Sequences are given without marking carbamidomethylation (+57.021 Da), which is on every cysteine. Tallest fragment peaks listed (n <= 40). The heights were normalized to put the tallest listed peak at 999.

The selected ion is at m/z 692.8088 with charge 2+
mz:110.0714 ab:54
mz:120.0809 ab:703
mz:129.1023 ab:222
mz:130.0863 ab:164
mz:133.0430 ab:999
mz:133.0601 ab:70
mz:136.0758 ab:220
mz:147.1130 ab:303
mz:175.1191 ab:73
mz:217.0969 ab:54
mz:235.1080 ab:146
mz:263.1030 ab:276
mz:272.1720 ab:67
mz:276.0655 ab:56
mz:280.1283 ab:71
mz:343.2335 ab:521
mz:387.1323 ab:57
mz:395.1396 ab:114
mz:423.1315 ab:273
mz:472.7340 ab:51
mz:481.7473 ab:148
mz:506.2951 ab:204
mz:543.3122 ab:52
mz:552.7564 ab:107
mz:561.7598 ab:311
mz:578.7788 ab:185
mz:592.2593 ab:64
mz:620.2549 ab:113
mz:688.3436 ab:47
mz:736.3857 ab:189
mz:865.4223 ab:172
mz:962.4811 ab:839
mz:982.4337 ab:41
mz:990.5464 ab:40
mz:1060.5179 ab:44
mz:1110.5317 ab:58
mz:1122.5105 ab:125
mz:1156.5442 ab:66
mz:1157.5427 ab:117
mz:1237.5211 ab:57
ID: FDCPETEYPVK
P(correct): 99%
Next best: n/a
Precursor error: +1.0 ppm | Share of listed intensity explained: 85% | Neutral mass: 1383.603 Da | Stretches of unproven order: T6-E7, P9-V10
Peak identities:
120.0809 → Imm-F
129.1023 → y1-H2O
130.0863 → y1-NH3
133.0430 → Imm-C(cam)
136.0758 → Imm-Y
147.1130 → y1
235.1080 → a2
263.1030 → b2
276.0655 → int. DC
343.2335 → y3
387.1323 → int. CPE
395.1396 → a3
423.1315 → b3
472.7340 → y8-H2O(2+)
481.7473 → y8(2+)
506.2951 → y4
552.7564 → y9-H2O(2+)
561.7598 → y9(2+)
620.2549 → int. PETEY
736.3857 → y6
865.4223 → y7
962.4811 → y8
1122.5105 → y9
1237.5211 → y10

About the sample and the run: The sample analysed here came from Homo sapiens. Conditions of this sample: run type: fraction series; strain: Hep3B; material: cells; health: hepatocellular carcinoma; method: Q Exactive, data-dependent LC-MS/MS; fraction: fraction 19. Fragmentation method: HCD.